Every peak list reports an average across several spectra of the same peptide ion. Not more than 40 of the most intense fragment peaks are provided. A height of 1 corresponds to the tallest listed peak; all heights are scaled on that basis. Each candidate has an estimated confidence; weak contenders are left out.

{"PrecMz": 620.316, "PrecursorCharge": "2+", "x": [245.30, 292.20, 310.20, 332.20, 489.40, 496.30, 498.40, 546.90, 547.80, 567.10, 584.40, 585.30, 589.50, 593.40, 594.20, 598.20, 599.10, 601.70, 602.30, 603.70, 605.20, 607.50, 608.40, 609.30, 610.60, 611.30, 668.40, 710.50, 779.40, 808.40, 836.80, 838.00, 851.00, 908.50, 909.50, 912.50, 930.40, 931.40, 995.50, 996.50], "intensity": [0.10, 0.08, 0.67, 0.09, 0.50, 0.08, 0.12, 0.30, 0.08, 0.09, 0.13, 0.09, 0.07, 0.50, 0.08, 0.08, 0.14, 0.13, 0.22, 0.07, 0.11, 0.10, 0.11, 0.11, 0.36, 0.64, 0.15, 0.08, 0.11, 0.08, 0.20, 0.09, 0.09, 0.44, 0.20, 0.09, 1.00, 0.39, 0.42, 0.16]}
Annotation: 310.20 is y2; 496.30 is y4; 609.30 is y5; 710.50 is y6; 908.50 is y8; 995.50 is y9; 498.40 is y9++; 546.90 is y10++; 332.20 is b3; 930.40 is b9; 292.20 is y2-H2O; 489.40 is y9-H2O++; 912.50 is b9-H2O; 611.30 is parent-H2O++; 909.50 is y8 iso1; 931.40 is b9 iso1; 996.50 is y9 iso1
Shortlist:
1. FPSPTTIADYK (prob. 99%)
PTMs: none
Molecular formula: C58H86N12O18
Taxon: Schizosaccharomyces pombe
Stretches of unproven order: P4-T5, A8-D9, Y10-K11

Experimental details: The specimen is from Schizosaccharomyces pombe. The spectra were recorded with CID fragmentation. MS2 resolution: low (0.5 m/z tolerance).